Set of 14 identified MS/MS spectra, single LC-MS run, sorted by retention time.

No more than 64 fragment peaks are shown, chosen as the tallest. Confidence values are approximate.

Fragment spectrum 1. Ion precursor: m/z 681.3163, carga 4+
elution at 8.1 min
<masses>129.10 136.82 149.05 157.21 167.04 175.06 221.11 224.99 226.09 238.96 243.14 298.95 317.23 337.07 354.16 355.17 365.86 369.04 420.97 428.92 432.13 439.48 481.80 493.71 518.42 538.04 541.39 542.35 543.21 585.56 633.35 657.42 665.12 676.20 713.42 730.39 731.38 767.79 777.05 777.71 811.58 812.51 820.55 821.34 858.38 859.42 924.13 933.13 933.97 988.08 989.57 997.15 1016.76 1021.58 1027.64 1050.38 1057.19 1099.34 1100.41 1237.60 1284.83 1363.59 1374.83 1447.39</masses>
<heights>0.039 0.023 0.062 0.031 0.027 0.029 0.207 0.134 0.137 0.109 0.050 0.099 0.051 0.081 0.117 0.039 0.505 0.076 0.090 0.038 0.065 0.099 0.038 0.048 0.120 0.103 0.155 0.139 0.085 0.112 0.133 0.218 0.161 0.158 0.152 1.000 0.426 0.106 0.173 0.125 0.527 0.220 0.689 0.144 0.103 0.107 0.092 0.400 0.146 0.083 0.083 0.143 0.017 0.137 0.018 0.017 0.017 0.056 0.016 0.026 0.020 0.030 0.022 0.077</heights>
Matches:
#1 SPDQRSEPSDHSTQSPQQPSNGSLR - strong
Calculated monoisotopic mass: 2721.2339 Da; Precursor mass error: +0.8 ppm; Intensity explained: 57%; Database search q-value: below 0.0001; Protein match: Tight junction protein 1 (Tjp1, P39447)
Ion assignments:
y1+ 175.06
y4+ 432.13
y6+ 633.35
y6++ 317.23
y7+ 730.39
y7++ 365.86
y8+ 858.38
y9++ 493.71
b10+ 1099.34
b14++ 777.05
b14+++ 518.42
b15++ 820.55
b17++ 933.13
b18++ 997.15
b18+++ 665.12
b2-H2O+ 167.04
b14-H2O++ 767.79
b15-H2O++ 811.58
b17-H2O++ 924.13
b18-H2O++ 988.08
y7+ M+1 731.38
b10+ M+1 1100.41

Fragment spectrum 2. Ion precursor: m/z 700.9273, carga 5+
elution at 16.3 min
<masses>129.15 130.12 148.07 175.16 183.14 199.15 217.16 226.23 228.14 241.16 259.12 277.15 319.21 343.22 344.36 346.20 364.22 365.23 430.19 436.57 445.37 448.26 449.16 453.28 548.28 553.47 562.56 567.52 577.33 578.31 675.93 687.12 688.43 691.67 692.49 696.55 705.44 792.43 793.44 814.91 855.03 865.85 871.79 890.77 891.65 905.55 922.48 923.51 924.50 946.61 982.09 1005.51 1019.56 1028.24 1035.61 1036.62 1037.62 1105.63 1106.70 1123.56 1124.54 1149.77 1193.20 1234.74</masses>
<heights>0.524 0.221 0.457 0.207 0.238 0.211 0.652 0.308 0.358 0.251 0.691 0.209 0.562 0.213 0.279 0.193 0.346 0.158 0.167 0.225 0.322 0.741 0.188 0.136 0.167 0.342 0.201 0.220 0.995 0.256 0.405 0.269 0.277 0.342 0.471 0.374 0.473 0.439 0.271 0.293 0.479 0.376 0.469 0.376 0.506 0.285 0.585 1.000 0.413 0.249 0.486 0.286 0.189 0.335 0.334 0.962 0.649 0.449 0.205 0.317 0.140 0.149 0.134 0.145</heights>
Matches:
#1 LNDSQSWNEEPKPGHSSVHPQSLGPSQEEGSR - very strong
Calculated monoisotopic mass: 3499.5989 Da; Precursor mass error: +0.4 ppm; Intensity explained: 34%; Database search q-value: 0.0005; Protein match: Junctional cadherin 5-associated protein (Jcad, Q5DTX6)
Ion assignments:
y1+ 175.16
y3+ 319.21
y4+ 448.26
y5+ 577.33
y6+ 705.44
y7+ 792.43
y8++ 445.37
y9+ 946.61
y17++ 891.65
y20+++ 691.67
y22++ 1149.77
y27+++ 982.09
b2+ 228.14
b3+ 343.22
b4+ 430.19
b22+++ 814.91
b24+++ 871.79
y6-NH3+ 688.43
y4+ M+1 449.16
y5+ M+1 578.31
y7+ M+1 793.44

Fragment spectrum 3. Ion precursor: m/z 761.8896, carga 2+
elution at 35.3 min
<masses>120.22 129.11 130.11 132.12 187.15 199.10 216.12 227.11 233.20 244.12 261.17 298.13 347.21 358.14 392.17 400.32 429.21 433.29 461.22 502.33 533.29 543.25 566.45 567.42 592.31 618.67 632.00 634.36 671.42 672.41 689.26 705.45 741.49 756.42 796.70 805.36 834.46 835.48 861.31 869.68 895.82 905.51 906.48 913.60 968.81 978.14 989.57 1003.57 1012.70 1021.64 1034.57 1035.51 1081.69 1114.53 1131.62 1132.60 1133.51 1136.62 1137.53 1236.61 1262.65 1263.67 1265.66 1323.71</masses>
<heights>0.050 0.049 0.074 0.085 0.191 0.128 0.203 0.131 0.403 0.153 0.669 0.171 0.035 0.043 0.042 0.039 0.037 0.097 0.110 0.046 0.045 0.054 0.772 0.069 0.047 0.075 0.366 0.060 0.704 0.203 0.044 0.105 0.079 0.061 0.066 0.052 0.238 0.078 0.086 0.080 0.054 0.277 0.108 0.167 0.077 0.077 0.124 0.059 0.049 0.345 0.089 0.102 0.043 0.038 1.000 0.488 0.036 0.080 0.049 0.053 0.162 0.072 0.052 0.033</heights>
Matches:
#1 FLMPEAYPSSPRK - very strong
Calculated monoisotopic mass: 1521.7650 Da; Precursor mass error: -0.2 ppm; Intensity explained: 64%; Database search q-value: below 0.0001; Protein match: Signal-induced proliferation-associated 1-like protein 1 (Sipa1l1, Q8C0T5)
Ion assignments:
y3+ 400.32
y6+ 671.42
y7+ 834.46
y8+ 905.51
y9+ 1034.57
y10+ 1131.62
y10++ 566.45
y11+ 1262.65
y11++ 632.00
b2+ 261.17
b3+ 392.17
b6+ 689.26
y1-H2O+ 129.11
y1-NH3+ 130.11
y10-NH3+ 1114.53
b2-NH3+ 244.12
a2+ 233.20
a4+ 461.22
y6+ M+1 672.41
y7+ M+1 835.48
y8+ M+1 906.48
y10+ M+1 1132.60
y11+ M+1 1263.67

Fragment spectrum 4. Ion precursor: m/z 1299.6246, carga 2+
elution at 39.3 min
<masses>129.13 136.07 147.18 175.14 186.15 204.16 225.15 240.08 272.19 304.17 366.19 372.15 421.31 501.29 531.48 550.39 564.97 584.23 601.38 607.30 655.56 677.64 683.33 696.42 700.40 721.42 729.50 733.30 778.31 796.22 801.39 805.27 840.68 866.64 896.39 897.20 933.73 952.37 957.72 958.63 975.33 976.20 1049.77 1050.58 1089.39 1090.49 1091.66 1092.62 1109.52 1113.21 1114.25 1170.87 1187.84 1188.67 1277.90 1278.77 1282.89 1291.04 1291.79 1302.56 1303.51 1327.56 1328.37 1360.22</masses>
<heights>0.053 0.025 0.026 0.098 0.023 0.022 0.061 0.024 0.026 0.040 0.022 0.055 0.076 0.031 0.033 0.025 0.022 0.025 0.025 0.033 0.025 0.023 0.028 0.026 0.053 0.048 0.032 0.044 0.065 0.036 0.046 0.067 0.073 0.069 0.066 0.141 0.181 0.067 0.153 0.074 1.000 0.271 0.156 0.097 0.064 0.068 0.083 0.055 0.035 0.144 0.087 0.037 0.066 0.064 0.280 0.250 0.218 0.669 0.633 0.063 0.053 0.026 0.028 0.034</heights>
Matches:
#1 SHFECEKETPQSLAFTRGEVFR - very strong
Calculated monoisotopic mass: 2597.2333 Da; Precursor mass error: +0.5 ppm; Intensity explained: 29%; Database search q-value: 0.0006; Protein match: Tight junction protein 2 (Tjp2, Q9Z0U1)
Ion assignments:
y1+ 175.14
y3+ 421.31
y4+ 550.39
y5+ 607.30
y11+ 1282.89
y14++ 805.27
y16++ 933.73
y18++ 1049.77
y20++ 1187.84
b2+ 225.15
b3+ 372.15
b4+ 501.29
b6+ 733.30
b9+ 1091.66
p-H2O++ 1291.04
b9+ M+1 1092.62

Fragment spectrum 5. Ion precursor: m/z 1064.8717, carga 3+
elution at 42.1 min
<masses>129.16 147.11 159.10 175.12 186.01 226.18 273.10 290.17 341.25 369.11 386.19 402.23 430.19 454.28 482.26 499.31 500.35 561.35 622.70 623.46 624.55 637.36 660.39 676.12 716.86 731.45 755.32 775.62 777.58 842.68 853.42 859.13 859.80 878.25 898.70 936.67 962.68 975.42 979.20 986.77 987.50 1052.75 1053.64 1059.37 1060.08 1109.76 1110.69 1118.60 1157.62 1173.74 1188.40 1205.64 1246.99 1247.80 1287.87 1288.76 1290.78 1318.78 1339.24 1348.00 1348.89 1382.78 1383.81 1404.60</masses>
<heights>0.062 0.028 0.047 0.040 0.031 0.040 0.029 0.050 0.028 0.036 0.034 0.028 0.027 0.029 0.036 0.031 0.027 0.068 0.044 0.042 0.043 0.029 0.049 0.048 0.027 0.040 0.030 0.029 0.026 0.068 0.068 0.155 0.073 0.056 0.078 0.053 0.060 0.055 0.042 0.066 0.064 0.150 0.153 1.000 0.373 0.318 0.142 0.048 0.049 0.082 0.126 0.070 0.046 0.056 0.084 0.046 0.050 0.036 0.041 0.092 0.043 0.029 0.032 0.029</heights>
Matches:
#1 QGSLINSFKPSGPTAASCQLSSGDKAVGQGTAK - very strong
Calculated monoisotopic mass: 3191.5881 Da; Precursor mass error: +1.6 ppm; Intensity explained: 24%; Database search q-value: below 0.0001; Protein match: Nuclear pore complex protein Nup214 (Nup214, Q80U93)
Ion assignments:
y1+ 147.11
y6+ 561.35
y7+ 660.39
y8+ 731.45
y12+ 1118.60
y13+ 1205.64
y14+ 1318.78
y16++ 775.62
y24++ 1109.76
y25++ 1173.74
y27++ 1290.78
y28++ 1348.00
b2+ 186.01
b3+ 273.10
b4+ 386.19
b5+ 499.31
b9+ 975.42
y1-H2O+ 129.16
b4-NH3+ 369.11
b5-NH3+ 482.26

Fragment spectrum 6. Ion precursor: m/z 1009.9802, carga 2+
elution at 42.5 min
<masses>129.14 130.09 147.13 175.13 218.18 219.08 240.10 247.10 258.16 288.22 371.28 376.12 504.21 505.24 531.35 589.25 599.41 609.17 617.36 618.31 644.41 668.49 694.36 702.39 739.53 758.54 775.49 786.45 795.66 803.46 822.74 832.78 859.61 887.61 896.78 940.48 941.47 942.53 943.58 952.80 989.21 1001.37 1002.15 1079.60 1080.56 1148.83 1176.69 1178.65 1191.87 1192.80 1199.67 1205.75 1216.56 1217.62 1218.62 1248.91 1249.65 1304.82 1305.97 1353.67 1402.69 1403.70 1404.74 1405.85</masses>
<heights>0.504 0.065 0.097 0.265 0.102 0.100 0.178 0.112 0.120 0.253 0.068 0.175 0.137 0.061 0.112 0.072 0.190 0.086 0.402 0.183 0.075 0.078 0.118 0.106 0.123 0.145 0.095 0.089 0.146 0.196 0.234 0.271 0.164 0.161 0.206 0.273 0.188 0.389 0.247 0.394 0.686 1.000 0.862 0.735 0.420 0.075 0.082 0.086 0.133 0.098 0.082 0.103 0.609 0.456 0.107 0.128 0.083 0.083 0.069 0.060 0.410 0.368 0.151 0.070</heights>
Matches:
#1 ESEASTPTATEAEALGGELR - strong
Calculated monoisotopic mass: 2017.9440 Da; Precursor mass error: +0.9 ppm; Intensity explained: 26%; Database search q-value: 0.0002; Protein match: FERM domain-containing protein 5 (Frmd5, Q6P5H6)
Ion assignments:
y1+ 175.13
y2+ 288.22
y5+ 531.35
y6+ 644.41
y12+ 1216.56
y12++ 609.17
y15++ 758.54
b5+ 504.21
b7+ 702.39
b8+ 803.46
y12-NH3+ 1199.67
a8+ 775.49
p-H2O++ 1001.37
b5+ M+1 505.24
y12+ M+1 1217.62

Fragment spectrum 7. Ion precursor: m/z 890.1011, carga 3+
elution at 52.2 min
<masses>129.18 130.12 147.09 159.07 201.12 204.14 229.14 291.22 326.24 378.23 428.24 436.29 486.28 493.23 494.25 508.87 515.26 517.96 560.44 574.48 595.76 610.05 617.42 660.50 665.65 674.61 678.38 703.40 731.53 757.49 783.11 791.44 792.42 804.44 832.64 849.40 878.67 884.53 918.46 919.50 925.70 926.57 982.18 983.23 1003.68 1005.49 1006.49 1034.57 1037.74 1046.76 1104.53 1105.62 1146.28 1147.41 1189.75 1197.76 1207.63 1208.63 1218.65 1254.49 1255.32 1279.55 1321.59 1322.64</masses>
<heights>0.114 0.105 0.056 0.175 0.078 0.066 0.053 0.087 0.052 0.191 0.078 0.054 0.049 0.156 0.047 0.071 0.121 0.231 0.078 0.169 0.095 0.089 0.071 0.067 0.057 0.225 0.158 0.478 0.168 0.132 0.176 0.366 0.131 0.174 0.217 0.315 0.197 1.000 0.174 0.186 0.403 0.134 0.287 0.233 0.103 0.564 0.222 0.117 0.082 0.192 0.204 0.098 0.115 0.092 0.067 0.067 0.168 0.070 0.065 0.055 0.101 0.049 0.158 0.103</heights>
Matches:
#1 TRQEYLKDLAENCVSNTPIDSSGK - very strong
Calculated monoisotopic mass: 2667.2810 Da; Precursor mass error: +0.2 ppm; Intensity explained: 67%; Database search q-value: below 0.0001; Protein match: Signal-induced proliferation-associated 1-like protein 3 (Sipa1l3, G3X9J0)
Ion assignments:
y1+ 147.09
y2+ 204.14
y3+ 291.22
y4+ 378.23
y5+ 493.23
y7+ 703.40
y8+ 804.44
y9+ 918.46
y10+ 1005.49
y11+ 1104.53
y12+ 1207.63
y13+ 1321.59
b4+ 515.26
b5+ 678.38
b6+ 791.44
b7+ 919.50
b8+ 1034.57
b8++ 517.96
b9++ 574.48
b10+ 1218.65
b10++ 610.05
b11++ 674.61
b12++ 731.53
b13++ 783.11
b14++ 832.64
b20++ 1146.28
b21++ 1189.75
y1-H2O+ 129.18
y12-NH3++ or y12-H2O++ 595.76
p-H2O+++ 884.53
y5+ M+1 494.25
b6+ M+1 792.42
y10+ M+1 1006.49
y11+ M+1 1105.62
y12+ M+1 1208.63
y13+ M+1 1322.64

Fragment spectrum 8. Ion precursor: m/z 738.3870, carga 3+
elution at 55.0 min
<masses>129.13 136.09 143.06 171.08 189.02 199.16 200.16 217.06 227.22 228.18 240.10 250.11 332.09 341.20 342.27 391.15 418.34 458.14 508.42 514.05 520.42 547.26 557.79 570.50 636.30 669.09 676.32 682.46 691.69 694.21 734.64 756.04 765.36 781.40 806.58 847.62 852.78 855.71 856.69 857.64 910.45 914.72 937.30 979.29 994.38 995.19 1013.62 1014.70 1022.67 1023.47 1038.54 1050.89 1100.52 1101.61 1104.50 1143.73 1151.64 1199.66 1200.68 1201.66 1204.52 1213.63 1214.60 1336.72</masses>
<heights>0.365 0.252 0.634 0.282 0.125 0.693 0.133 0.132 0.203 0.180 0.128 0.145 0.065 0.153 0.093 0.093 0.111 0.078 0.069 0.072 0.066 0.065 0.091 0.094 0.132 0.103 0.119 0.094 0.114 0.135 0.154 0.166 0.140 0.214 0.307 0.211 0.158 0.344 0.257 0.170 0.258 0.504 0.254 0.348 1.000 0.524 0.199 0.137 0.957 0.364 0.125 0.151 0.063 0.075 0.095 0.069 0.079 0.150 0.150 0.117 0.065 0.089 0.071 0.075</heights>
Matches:
#1 LINYIEMHGLYTEGIYRK - very strong
Calculated monoisotopic mass: 2212.1351 Da; Precursor mass error: +1.9 ppm; Intensity explained: 32%; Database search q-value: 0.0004; Protein match: Unconventional myosin-IXa (Myo9a, Q8C170)
Ion assignments:
y5+ 636.30
y6+ 765.36
y10+ 1199.66
y11+ 1336.72
y11++ 669.09
y12++ 734.64
y14++ 855.71
y15++ 937.30
y16++ 994.38
y17++ 1050.89
b2+ 227.22
b3+ 341.20
y1-H2O+ 129.13
a2+ 199.16
Y immonium 136.09

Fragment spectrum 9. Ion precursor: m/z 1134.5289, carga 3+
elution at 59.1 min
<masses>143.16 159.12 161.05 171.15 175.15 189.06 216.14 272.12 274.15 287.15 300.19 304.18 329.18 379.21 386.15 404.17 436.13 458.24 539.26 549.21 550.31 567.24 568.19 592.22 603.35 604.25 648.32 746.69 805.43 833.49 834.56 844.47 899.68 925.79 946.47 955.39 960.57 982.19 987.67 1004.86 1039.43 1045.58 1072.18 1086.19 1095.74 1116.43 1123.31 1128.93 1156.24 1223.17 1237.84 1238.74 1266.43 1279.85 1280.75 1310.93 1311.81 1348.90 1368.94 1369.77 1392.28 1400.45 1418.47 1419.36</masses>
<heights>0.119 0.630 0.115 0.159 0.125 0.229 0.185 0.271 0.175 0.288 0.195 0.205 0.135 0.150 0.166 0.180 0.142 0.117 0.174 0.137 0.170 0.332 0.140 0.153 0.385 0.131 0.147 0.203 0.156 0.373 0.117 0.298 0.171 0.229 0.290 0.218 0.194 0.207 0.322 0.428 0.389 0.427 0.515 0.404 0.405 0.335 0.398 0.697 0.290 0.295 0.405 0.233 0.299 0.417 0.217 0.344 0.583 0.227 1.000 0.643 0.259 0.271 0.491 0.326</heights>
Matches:
#1 STTNYVDFYSTKRPSYRAEQYPGSPDSWV - strong
Calculated monoisotopic mass: 3400.5636 Da; Precursor mass error: +0.4 ppm; Intensity explained: 51%; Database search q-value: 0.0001; Protein match: Plakophilin-4 (Pkp4, Q68FH0)
Ion assignments:
y2+ 304.18
y5+ 603.35
y8+ 844.47
y13++ 746.69
y20++ 1156.24
y21++ 1237.84
y22++ 1310.93
y23++ 1368.94
y24++ 1418.47
y27+++ 1072.18
b2+ 189.06
b4+ 404.17
b5+ 567.24
b21++ 1279.85
b24++ 1400.45
b26+++ 1004.86
b28+++ 1095.74
b2-H2O+ 171.15
b3-H2O+ 272.12
b4-H2O+ 386.15
b5-H2O+ 549.21
b5-NH3+ 550.31
b6-H2O+ 648.32
a2+ 161.05
a5+ 539.26
p-H2O+++ 1128.93
W immonium 159.12
b5+ M+1 568.19
y5+ M+1 604.25

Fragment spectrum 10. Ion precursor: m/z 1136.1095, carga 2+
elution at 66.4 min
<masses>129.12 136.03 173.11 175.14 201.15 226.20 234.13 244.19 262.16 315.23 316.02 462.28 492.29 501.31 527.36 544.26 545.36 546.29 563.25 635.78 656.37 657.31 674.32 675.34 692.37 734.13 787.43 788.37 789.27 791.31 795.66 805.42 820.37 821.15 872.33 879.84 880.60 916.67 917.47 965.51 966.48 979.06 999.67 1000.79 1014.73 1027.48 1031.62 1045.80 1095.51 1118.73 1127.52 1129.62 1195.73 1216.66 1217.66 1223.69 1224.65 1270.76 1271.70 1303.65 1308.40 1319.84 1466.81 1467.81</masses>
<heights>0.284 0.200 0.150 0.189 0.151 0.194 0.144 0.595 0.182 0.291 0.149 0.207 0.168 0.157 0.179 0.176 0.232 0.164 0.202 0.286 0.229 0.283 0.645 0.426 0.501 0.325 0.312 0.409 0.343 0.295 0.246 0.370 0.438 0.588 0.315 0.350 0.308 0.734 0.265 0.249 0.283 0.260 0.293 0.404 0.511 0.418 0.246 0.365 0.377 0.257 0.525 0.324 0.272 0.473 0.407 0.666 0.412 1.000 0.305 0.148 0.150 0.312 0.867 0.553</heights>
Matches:
#1 SLNFTEIPVPLHDGHITGVPK - very strong
Calculated monoisotopic mass: 2270.2059 Da; Precursor mass error: -0.6 ppm; Intensity explained: 40%; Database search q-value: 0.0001; Protein match: Junctional cadherin 5-associated protein (Jcad, Q5DTX6)
Ion assignments:
y2+ 244.19
y5+ 501.31
y12+ 1270.76
y12++ 635.78
y14+ 1466.81
y14++ 734.13
y18++ 979.06
b2+ 201.15
b3+ 315.23
b4+ 462.28
b5+ 563.25
b6+ 692.37
b7+ 805.42
b19++ 1014.73
y1-H2O+ 129.12
y2-H2O+ 226.20
b5-H2O+ 545.36
b6-H2O+ 674.32
b7-H2O+ 787.43
b7-NH3+ 788.37
a2+ 173.11
y12+ M+1 1271.70
y14+ M+1 1467.81

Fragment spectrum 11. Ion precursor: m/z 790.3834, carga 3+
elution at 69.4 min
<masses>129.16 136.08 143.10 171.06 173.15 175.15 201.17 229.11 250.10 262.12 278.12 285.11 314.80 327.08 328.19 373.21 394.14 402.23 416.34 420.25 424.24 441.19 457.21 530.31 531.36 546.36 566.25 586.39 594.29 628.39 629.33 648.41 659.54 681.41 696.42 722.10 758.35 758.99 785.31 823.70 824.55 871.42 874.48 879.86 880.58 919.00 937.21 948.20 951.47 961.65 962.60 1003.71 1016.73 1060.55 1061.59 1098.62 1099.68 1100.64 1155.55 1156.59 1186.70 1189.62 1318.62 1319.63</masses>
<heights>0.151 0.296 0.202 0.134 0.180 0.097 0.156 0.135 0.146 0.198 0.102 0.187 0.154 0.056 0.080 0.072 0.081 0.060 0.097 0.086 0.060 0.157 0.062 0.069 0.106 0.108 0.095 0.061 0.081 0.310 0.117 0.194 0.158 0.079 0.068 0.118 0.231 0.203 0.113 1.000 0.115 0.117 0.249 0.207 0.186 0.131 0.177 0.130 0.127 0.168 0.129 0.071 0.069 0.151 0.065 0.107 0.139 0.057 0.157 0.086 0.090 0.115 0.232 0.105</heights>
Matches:
#1 GLNYYLPMVEEGEPEPKFEK - very strong
Calculated monoisotopic mass: 2368.1297 Da; Precursor mass error: -0.6 ppm; Intensity explained: 41%; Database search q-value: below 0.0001; Protein match: Spectrin alpha chain, erythrocytic 1 (Spta1, P08032)
Ion assignments:
y5+ 648.41
y7+ 874.48
y8+ 1003.71
y9+ 1060.55
y10+ 1189.62
y11+ 1318.62
y14++ 823.70
y15++ 879.86
y16++ 961.65
b2+ 171.06
b3+ 285.11
y1-H2O+ 129.16
y10-H2O++ 586.39
b5-NH3+ 594.29
a2+ 143.10
a4+ 420.25
a6+ 696.42
Y immonium 136.08
y9+ M+1 1061.59
y11+ M+1 1319.63

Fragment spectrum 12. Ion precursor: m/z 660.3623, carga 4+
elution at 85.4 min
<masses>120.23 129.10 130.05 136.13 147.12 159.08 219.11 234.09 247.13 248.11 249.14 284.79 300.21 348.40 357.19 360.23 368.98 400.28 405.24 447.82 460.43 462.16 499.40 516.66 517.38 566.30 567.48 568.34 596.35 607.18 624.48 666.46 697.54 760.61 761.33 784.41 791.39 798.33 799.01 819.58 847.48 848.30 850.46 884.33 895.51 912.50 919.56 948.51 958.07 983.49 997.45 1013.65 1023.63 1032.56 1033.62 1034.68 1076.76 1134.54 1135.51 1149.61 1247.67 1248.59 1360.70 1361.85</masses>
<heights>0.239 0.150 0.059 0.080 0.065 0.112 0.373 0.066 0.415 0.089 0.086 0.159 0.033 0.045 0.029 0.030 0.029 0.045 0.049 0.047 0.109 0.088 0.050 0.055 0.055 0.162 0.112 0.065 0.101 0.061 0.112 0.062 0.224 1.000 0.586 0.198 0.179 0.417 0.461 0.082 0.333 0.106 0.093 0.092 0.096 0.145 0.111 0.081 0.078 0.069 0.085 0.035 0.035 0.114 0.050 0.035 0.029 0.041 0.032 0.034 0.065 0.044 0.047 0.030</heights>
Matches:
#1 VFIPYRESTLTWLLKESLGGNSK - very strong
Calculated monoisotopic mass: 2637.4166 Da; Precursor mass error: +1.3 ppm; Intensity explained: 49%; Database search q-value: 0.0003; Protein match: Kinesin-like protein KIF14 (Kif14, L0N7N1)
Ion assignments:
y1+ 147.12
y2+ 234.09
y4+ 405.24
y5+ 462.16
y8+ 791.39
y9+ 919.56
y9++ 460.43
y12++ 666.46
y20+++ 760.61
y21+++ 798.33
y22+++ 847.48
b2+ 247.13
b3+ 360.23
y1-H2O+ 129.10
b17-H2O++ 1023.63
a2+ 219.11
y10+ or b17++ 1032.56
F immonium 120.23
Y immonium 136.13
W immonium 159.08

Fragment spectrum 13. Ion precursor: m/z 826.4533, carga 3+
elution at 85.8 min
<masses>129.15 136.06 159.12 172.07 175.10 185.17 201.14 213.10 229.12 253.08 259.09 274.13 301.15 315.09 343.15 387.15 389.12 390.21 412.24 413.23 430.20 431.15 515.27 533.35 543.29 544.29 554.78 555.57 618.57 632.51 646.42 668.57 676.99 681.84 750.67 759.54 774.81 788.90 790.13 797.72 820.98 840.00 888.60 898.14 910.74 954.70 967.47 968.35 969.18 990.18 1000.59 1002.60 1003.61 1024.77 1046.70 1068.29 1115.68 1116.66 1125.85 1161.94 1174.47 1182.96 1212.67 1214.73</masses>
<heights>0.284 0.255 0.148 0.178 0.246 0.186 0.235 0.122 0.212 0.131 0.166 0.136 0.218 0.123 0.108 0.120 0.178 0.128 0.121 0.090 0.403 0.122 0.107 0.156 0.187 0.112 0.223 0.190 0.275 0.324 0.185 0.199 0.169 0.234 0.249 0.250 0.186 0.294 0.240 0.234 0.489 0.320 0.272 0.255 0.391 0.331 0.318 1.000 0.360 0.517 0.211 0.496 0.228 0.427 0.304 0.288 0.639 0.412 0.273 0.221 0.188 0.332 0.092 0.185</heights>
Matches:
#1 LDNSLDILKNHVLNELIQTER - very strong
Calculated monoisotopic mass: 2476.3286 Da; Precursor mass error: +3.8 ppm; Intensity explained: 49%; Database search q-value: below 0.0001; Protein match: Mcf.2 transforming sequence (Mcf2, Q8BLE2)
Ion assignments:
y1+ 175.10
y4+ 533.35
y5+ 646.42
y6+ 759.54
y7+ 888.60
y8+ 1002.60
y9+ 1115.68
y10+ 1214.73
y13++ 797.72
y15++ 910.74
y16++ 968.35
y17++ 1024.77
y18++ 1068.29
y19+++ 750.67
y20++ 1182.96
b2+ 229.12
b3+ 343.15
b4+ 430.20
b5+ 543.29
b11++ 632.51
b12++ 681.84
b4-H2O+ 412.24
a2+ 201.14
y4-H2O+ or a5+ 515.27
b4+ M+1 431.15
y8+ M+1 1003.61
y9+ M+1 1116.66

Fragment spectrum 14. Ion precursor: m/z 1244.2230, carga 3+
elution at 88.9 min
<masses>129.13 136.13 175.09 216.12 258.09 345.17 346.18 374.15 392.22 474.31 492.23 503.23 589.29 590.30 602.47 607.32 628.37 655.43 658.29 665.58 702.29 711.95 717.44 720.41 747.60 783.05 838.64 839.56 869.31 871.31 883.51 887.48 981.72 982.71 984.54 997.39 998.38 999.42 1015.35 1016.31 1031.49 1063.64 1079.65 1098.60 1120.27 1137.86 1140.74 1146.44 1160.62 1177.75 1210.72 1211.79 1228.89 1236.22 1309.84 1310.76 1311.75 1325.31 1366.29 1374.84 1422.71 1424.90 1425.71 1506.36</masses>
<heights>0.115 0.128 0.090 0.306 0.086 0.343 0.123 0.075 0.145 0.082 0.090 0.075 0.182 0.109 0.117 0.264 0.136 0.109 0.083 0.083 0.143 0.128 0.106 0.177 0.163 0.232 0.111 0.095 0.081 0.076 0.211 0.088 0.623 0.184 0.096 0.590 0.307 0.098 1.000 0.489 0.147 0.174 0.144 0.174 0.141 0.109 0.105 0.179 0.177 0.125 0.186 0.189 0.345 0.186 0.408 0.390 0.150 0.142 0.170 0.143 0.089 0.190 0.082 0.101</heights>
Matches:
#1 SQEFDIYTQYCNNYPNSVAALTECMQDKQQAK - very strong
Calculated monoisotopic mass: 3729.6385 Da; Precursor mass error: +2.3 ppm; Intensity explained: 43%; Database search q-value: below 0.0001; Protein match: Pleckstrin homology domain-containing family G member 3 (Plekhg3, Q4VAC9)
Ion assignments:
y4+ 474.31
y5+ 602.47
y6+ 717.44
y9+ 1079.65
y12+ 1422.71
y12++ 711.95
y13++ 747.60
y14++ 783.05
y18++ 981.72
y20++ 1120.27
y22++ 1228.89
y25++ 1424.90
y26++ 1506.36
b2+ 216.12
b3+ 345.17
b4+ 492.23
b5+ 607.32
b6+ 720.41
b7+ 883.51
b8+ 984.54
b21++ 1211.79
y1-H2O+ 129.13
b5-H2O+ 589.29
b6-H2O+ 702.29
y11+ or y23++ 1309.84
Y immonium 136.13

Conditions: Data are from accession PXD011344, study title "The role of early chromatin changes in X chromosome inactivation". Species sampled: Mus musculus. The study examines the order of chromatin and transcription changes during X chromosome loss of activity, induced by doxycycline-driven Xist expression in female mouse embryonic stem cells. To find HDAC3 interaction partners, anti-FLAG immunoprecipitations from endogenously 3xFLAG-tagged HDAC3 cells were compared with untagged parental cells by label-free mass spectrometry, in five replicates each. Conditions of this sample: strain: TX1072 female embryonic stem cell line or derived clone; material: embryonic stem cell nuclear extract; extract: anti-FLAG immunoprecipitation, on-bead digest. Digested with trypsin. Instrument used: Orbitrap Fusion. Fragmentation used: HCD. Fragment tolerance: 0.5 m/z.